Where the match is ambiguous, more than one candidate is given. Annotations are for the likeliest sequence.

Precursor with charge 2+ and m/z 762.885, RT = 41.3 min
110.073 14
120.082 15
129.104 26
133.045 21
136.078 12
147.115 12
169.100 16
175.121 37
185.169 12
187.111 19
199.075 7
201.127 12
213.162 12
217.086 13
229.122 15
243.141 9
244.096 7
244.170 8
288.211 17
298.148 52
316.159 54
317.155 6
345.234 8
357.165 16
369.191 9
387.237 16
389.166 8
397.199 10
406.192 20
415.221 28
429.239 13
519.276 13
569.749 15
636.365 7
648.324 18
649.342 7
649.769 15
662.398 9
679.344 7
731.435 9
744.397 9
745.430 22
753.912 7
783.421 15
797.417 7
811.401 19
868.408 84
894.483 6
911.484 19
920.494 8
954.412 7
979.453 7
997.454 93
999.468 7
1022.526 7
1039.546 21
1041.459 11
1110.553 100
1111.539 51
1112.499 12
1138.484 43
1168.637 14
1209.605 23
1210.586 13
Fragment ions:
- y1, 175.121
- y3, 406.192
- y4, 519.276
- y5, 648.324
- y7, 868.408
- y8, 997.454
- y10, 1209.605
- b2, 187.111
- b3, 316.159
- b4, 415.221
- y3-NH3, 389.166
- y8-H2O, 979.453
- b2-H2O, 169.100
- int(SEVI), 429.239
- C(cam) immonium, 133.045
- Y immonium, 136.078
Match: VSEVIEGYEIAC(cam)R
Confidence: 99%
Also possible: none close
Modifications: carbamidomethylation on C12
Molecular formula: C65H105N17O23S
Calculated mass: 1523.7290 Da
Matched intensity: 38%
Bonds covered: 9 of 12
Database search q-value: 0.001
Taxon: Homo sapiens
Peptide ends: one end was not made by the enzyme
Residues whose order the peaks leave open: V1-S2, G7-Y8, A11-C12

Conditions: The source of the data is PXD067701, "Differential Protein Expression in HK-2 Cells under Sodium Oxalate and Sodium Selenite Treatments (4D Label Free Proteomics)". Organism: Homo sapiens. Sample details: strain: HK-2; material: cells. Enzymatic digestion was performed using trypsin. Mass spectrometer: Q Exactive. Fragmentation method: HCD.